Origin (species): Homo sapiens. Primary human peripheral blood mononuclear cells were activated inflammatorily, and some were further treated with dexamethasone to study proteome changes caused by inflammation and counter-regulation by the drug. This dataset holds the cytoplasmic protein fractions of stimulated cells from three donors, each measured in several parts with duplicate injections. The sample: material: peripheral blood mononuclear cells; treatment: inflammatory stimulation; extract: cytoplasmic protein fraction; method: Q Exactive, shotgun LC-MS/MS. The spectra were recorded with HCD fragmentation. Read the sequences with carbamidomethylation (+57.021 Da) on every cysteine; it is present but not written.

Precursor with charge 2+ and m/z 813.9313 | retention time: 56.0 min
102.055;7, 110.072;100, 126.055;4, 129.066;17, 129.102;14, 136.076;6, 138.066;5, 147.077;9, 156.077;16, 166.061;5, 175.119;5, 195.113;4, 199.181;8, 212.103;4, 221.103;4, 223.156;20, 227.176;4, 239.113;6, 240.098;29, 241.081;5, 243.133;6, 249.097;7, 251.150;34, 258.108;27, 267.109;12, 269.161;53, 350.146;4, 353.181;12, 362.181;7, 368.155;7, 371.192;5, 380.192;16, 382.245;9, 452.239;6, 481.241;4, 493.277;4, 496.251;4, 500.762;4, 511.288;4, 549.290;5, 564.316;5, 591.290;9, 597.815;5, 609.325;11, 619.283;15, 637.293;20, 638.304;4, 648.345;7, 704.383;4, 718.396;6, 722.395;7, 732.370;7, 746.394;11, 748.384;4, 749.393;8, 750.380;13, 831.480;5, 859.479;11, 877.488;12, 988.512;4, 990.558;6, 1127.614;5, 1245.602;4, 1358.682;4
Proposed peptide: EQLEHIKTHELHL
Match confidence: 0.99
Also possible: none in contention
Modified residues: none
Molecular formula: C72H115N21O22
Calculated mass: 1625.8526 Da
Share of listed intensity explained: 70%
Cleavages seen: 11 of 12
Protein match: Tyrosine-protein kinase CSK (CSK, P41240)
Position in protein: 438-450
Protein's organism: Homo sapiens
Precursor neutral mass: 1625.848 Da
Order taken from the database: E1-Q2
Fragment matches: 269.161 y2 | 382.245 y3 | 511.288 y4 | 648.345 y5 | 749.393 y6 | 877.488 y7 | 990.558 y8 | 1127.614 y9 | 564.316 y9 2+ | 258.108 b2 | 371.192 b3 | 637.293 b5 | 750.380 b6 | 748.384 b12 2+ | 251.150 y2-H2O | 493.277 y4-H2O | 859.479 y7-H2O | 240.098 b2-H2O | 241.081 b2-NH3 | 353.181 b3-H2O | 619.283 b5-H2O | 732.370 b6-H2O | 102.055 a1 | 221.103 TH-H2O internal | 239.113 TH internal | 243.133 LE internal | 249.097 EH-H2O internal | 267.109 EH internal | 350.146 THE-H2O internal | 362.181 LEH-H2O internal | 368.155 THE internal | 380.192 LEH internal | 481.241 THEL internal | 496.251 KTHE internal | 110.072 imm(H)